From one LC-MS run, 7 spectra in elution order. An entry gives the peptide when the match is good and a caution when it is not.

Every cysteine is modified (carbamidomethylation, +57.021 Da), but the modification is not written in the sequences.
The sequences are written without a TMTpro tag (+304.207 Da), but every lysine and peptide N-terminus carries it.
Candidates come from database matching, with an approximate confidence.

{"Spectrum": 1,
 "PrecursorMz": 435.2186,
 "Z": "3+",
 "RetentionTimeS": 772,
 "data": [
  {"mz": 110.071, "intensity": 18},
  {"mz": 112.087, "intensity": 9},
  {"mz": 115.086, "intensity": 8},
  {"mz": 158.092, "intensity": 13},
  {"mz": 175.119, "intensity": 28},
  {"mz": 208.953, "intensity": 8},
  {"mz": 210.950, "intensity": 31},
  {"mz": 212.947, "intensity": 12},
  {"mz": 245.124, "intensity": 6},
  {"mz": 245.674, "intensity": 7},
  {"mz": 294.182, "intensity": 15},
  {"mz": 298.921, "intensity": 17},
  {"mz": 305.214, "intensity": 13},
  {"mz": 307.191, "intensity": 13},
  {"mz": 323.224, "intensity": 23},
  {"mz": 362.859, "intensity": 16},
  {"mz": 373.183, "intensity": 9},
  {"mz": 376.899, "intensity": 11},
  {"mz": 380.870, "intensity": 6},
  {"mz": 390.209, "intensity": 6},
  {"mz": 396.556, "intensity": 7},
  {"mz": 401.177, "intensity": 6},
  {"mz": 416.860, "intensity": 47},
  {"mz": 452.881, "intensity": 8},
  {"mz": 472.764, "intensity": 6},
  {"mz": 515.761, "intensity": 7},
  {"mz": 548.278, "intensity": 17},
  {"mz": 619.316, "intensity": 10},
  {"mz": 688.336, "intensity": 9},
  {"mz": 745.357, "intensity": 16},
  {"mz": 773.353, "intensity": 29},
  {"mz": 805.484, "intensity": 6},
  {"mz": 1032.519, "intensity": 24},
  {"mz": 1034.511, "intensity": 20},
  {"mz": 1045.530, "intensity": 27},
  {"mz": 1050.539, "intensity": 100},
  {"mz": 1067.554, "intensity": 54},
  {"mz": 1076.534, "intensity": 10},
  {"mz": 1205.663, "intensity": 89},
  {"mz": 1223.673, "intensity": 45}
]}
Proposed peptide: RGS(+79.97)AGTQSR, very strong, 99%
Interpreted peaks:
m/z 175.119: y1
m/z 548.278: y5
m/z 745.357: y8-98
m/z 294.182: b3-98^2
m/z 305.214: cleaved tag
m/z 158.092: y1-17
m/z 619.316: y6
m/z 688.336: y7-98
m/z 373.183: y3-17
m/z 112.087: imm(R-17)
m/z 245.124: y2-17
m/z 472.764: b7-98^2
m/z 390.209: y3

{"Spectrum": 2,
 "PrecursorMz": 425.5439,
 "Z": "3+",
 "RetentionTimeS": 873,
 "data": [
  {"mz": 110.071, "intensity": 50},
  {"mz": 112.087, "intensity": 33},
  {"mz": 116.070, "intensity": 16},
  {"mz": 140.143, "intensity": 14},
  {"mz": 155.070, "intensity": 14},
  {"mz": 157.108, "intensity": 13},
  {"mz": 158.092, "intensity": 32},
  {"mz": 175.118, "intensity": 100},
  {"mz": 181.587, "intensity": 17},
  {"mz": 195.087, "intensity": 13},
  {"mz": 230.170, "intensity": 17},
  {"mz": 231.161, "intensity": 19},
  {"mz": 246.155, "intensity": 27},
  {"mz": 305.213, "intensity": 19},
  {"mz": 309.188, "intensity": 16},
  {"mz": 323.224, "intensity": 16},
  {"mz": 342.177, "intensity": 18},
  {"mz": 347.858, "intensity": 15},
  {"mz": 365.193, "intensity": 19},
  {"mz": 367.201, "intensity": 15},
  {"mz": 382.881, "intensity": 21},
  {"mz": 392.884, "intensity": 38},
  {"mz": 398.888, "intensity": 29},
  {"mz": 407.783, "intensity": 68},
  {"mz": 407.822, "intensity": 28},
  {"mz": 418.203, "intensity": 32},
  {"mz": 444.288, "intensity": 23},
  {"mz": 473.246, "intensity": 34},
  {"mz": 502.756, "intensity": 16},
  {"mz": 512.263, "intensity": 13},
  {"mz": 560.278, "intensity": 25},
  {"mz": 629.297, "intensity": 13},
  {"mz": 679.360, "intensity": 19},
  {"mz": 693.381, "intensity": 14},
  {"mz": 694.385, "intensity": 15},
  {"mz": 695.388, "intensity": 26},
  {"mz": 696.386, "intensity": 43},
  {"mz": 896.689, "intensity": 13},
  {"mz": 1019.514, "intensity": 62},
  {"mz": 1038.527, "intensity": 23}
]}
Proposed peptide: RSS(+79.97)SGGPSR, moderate, 65% / RS(+79.97)SSGGPSR, very weak, 15% / none of these, very weak, 20%
The fragments leave the site open.
Interpreted peaks, taking the likeliest candidate:
m/z 175.118: y1
m/z 392.884: precursor-98^3
m/z 473.246: y5
m/z 112.087: imm(R-17)
m/z 158.092: y1-17
m/z 560.278: y6
m/z 305.213: cleaved tag
m/z 231.161: b1^2
m/z 342.177: y3-17
m/z 309.188: b3-98^2
m/z 157.108: y1-18
m/z 629.297: y7-98

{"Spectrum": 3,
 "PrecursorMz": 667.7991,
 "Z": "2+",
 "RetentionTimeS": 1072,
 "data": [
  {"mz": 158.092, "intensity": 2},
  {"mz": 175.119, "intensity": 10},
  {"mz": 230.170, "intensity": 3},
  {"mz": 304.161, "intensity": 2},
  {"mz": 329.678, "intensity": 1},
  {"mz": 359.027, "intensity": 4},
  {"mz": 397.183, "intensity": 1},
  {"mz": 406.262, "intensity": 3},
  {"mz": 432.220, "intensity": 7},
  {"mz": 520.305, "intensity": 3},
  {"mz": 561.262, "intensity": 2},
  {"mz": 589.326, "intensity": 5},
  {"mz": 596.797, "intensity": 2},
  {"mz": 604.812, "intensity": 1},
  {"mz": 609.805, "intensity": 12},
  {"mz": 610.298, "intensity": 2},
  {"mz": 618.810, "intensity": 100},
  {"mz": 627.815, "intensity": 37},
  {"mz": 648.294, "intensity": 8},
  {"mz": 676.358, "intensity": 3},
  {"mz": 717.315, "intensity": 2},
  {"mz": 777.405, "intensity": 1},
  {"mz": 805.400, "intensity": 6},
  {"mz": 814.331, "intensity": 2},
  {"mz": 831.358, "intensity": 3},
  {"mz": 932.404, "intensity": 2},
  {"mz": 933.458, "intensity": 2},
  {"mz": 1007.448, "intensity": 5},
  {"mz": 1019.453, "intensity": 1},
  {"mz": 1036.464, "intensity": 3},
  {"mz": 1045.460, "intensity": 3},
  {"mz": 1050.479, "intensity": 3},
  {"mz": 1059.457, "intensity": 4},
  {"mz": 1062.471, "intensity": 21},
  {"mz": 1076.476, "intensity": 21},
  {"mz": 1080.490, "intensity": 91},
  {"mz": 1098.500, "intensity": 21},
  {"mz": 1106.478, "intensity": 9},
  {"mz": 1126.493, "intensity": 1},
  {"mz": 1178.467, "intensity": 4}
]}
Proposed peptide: TNS(+79.97)SEQER, very strong, 98%
Interpreted peaks:
m/z 618.810: precursor-98^2
m/z 175.119: y1
m/z 648.294: y5
m/z 432.220: y3
m/z 805.400: b5-98
m/z 589.326: b3-98
m/z 831.358: y7-98
m/z 520.305: b2
m/z 406.262: b1
m/z 676.358: b4-98
m/z 717.315: y6-98
m/z 158.092: y1-17
m/z 933.458: b6-98
m/z 561.262: y4
m/z 304.161: y2

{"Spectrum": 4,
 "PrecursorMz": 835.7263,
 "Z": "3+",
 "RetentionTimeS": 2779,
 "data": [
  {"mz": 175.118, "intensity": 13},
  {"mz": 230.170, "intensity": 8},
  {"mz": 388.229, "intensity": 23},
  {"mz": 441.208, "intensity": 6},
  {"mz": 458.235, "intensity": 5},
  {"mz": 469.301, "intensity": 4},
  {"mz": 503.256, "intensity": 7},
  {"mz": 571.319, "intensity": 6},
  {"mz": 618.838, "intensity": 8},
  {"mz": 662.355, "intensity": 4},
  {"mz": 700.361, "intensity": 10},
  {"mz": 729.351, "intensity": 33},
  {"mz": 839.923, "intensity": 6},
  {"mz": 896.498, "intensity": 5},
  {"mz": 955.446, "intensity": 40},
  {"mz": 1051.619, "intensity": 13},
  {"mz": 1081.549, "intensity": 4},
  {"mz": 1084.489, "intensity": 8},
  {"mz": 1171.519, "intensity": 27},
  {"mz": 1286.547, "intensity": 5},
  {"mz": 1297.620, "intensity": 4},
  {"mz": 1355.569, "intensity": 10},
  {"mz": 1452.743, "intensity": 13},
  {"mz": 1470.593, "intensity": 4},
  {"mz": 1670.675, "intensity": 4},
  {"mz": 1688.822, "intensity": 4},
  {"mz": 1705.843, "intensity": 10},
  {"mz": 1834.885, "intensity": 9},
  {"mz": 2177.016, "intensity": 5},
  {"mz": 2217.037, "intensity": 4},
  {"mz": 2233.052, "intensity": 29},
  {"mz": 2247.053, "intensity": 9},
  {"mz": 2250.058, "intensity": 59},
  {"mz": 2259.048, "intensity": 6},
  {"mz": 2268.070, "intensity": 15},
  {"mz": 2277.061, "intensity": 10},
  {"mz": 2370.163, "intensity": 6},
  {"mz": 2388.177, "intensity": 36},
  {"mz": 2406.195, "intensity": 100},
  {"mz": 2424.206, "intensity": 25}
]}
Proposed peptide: KAEDS(+79.97)DSEPEPEDNVR, very strong, 99%
Interpreted peaks:
m/z 955.446: y8
m/z 729.351: y6
m/z 2233.052: b15-98
m/z 1171.519: y10
m/z 388.229: y3
m/z 175.118: y1
m/z 1452.743: b8-98
m/z 1355.569: y12-98
m/z 618.838: b6-98^2
m/z 1084.489: y9
m/z 503.256: y4
m/z 839.923: b10-98^2
m/z 1286.547: y11
m/z 1470.593: y13-98
m/z 469.301: b3^2
m/z 662.355: b7-98^2
m/z 1670.675: y15-98

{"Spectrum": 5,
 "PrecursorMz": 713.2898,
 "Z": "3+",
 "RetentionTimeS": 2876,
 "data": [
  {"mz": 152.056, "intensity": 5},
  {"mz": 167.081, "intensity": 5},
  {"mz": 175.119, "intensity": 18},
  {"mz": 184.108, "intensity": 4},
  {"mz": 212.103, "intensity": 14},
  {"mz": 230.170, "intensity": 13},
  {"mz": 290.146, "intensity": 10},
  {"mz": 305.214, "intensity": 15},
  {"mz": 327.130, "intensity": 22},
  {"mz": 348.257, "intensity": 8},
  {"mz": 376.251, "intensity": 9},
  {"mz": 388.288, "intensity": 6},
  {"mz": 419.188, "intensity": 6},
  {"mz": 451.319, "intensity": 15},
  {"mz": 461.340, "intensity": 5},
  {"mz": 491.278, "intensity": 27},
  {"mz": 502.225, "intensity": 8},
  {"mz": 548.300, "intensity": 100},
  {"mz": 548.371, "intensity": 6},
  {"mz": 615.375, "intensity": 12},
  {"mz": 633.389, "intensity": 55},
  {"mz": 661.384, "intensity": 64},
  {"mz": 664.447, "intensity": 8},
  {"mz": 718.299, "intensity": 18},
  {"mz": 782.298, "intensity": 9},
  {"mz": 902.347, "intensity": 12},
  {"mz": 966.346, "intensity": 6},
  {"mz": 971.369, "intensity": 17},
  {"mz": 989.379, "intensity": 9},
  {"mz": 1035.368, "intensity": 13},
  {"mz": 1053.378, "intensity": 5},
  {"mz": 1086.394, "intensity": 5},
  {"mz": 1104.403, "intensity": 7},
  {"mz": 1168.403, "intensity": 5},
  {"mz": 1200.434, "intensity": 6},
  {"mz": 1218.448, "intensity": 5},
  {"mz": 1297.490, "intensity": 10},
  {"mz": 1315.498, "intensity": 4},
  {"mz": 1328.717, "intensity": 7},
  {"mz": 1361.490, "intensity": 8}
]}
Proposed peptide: ADGIPNDSS(+79.97)DSEM(+15.99)EDR, moderate, 70% / ADGIPNDS(+79.97)SDSEM(+15.99)EDR, very weak, 20%
The fragments leave the site open.
Interpreted peaks, taking the likeliest candidate:
m/z 548.300: b3
m/z 661.384: b4
m/z 633.389: a4
m/z 491.278: b2
m/z 327.130: internal-PND
m/z 718.299: y6-64
m/z 175.119: y1
m/z 305.214: cleaved tag
m/z 212.103: internal-PN
m/z 290.146: y2
m/z 376.251: b1
m/z 782.298: y6
m/z 502.225: y4-64
m/z 348.257: a1
m/z 966.346: y8-98
m/z 419.188: y3
m/z 1053.378: y9-98
m/z 1168.403: y10-98
m/z 184.108: internal-PN-28

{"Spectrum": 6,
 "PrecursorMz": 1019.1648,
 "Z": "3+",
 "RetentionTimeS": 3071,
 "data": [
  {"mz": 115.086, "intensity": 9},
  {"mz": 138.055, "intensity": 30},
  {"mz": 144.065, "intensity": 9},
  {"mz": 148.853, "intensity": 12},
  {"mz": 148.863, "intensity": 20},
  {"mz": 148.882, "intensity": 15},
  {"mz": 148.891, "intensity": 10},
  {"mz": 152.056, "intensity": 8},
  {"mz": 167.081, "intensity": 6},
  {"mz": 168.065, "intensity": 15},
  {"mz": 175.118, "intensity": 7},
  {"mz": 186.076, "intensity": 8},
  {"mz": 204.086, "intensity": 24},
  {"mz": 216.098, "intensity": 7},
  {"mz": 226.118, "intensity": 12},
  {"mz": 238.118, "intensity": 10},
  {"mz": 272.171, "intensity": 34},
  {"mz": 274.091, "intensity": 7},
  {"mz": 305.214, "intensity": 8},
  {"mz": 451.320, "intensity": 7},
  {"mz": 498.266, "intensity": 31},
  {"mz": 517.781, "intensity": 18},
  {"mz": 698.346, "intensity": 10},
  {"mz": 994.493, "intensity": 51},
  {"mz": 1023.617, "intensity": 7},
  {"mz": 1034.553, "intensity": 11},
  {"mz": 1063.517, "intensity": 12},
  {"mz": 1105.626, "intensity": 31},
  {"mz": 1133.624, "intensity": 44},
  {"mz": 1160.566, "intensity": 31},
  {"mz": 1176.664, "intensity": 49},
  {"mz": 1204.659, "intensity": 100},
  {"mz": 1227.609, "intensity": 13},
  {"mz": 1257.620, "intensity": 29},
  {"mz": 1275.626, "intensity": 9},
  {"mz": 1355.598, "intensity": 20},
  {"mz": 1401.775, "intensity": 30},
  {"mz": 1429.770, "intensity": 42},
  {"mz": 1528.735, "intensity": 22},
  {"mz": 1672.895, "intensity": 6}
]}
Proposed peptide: RSPASSGSVAPQPSSPPS(+79.97)PAQAEPEPR, strong, 90%
Interpreted peaks:
m/z 1204.659: b10
m/z 994.493: y9
m/z 1176.664: a10
m/z 1133.624: b9
m/z 1429.770: b12
m/z 272.171: y2
m/z 1160.566: y11-98
m/z 1105.626: a9
m/z 498.266: y4
m/z 1401.775: a12
m/z 1257.620: y12-98
m/z 1528.735: y15-98
m/z 1355.598: y12
m/z 517.781: b8^2
m/z 1063.517: y10-98
m/z 226.118: internal-PQ
m/z 1034.553: b8
m/z 698.346: y6
m/z 305.214: cleaved tag
m/z 175.118: y1

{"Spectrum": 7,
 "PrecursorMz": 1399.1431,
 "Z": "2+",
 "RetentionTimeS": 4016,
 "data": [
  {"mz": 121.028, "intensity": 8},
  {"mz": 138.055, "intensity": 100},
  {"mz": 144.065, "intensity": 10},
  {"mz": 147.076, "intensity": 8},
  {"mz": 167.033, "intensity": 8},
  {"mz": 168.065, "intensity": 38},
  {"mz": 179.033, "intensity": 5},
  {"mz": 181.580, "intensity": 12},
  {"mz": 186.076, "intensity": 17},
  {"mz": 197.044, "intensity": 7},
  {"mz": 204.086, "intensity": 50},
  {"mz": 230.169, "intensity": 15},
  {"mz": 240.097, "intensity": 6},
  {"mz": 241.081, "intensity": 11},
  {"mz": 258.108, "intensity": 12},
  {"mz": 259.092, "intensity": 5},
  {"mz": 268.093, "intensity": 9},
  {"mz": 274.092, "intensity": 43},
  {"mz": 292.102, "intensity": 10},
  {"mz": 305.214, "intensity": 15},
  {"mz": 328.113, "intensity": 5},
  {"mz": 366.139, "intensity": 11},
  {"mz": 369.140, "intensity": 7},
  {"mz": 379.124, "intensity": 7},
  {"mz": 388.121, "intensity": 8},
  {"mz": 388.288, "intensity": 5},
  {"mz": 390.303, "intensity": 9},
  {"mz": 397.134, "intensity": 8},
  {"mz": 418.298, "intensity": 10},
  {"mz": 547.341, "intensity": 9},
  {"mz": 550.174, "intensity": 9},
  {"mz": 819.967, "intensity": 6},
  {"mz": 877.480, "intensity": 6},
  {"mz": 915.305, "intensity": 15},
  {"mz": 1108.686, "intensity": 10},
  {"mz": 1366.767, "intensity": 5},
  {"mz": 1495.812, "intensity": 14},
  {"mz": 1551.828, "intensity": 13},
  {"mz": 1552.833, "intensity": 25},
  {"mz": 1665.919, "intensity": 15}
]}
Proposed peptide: LEKEEEEGISQES(+79.97)SEEEQ, very weak, 30% / LEKEEEEGISQESS(+79.97)EEEQ, very weak, 30% / LEKEEEEGIS(+79.97)QESSEEEQ, very weak, 30%
The fragments leave the site open.
Interpreted peaks, taking the likeliest candidate:
m/z 1552.833: b8
m/z 1665.919: b9
m/z 305.214: cleaved tag
m/z 1495.812: b7
m/z 258.108: y2-18
m/z 418.298: b1
m/z 1108.686: b4
m/z 390.303: a1
m/z 547.341: b2
m/z 147.076: y1
m/z 259.092: y2-17
m/z 1366.767: b6

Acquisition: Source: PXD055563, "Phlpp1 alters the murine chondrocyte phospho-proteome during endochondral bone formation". The sample was sourced from Mus musculus. Sample details: material: chondrocytes; extract: phosphopeptide enriched (Fe-NTA); fraction: 11. The digest was prepared with trypsin. The mass spectrometer used for acquisition was Orbitrap Fusion Lumos.